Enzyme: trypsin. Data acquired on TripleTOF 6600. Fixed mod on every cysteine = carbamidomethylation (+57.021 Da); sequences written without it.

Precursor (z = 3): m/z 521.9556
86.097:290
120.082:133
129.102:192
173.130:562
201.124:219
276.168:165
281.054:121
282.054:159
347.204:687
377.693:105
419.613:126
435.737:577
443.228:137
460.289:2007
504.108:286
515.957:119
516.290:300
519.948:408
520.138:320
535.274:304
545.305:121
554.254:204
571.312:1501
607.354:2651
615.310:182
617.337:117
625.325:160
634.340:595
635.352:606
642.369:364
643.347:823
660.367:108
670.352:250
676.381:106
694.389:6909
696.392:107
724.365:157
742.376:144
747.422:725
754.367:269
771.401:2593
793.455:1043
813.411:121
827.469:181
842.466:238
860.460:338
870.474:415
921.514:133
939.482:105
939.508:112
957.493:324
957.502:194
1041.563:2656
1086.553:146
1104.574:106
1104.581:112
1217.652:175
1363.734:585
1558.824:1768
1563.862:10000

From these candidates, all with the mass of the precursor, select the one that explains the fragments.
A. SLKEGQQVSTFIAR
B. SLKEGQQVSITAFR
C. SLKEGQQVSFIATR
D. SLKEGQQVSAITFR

C, that is, SLKEGQQVSFIATR. b and y ions matched to peaks: 11 for A, 11 for B, 16 for C and 12 for D.

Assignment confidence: 0.99
What each peak is: immonium L/I at 86.10 | immonium F at 120.08 | a2 at 173.13 | b2 at 201.12 | y2 at 276.17 | y3 at 347.20 | b7-NH3(2+) at 377.69 | b8(2+) at 435.74 | internal-KEGQ at 443.23 | y4 at 460.29 | precursor-H2O(3+) at 515.96 | y9-H2O(2+) at 516.29 | y5 at 607.35 | b6-H2O at 625.33 | b6 at 643.35 | y6-H2O at 676.38 | y6 at 694.39 | b7-NH3 at 754.37 | b7 at 771.40 | y7 at 793.46 | b8 at 870.47 | y8 at 921.51 | b9-H2O at 939.48 | b9 at 957.50 | b10-H2O at 1086.55 | b10 at 1104.57 | b11 at 1217.65 | y12 at 1363.73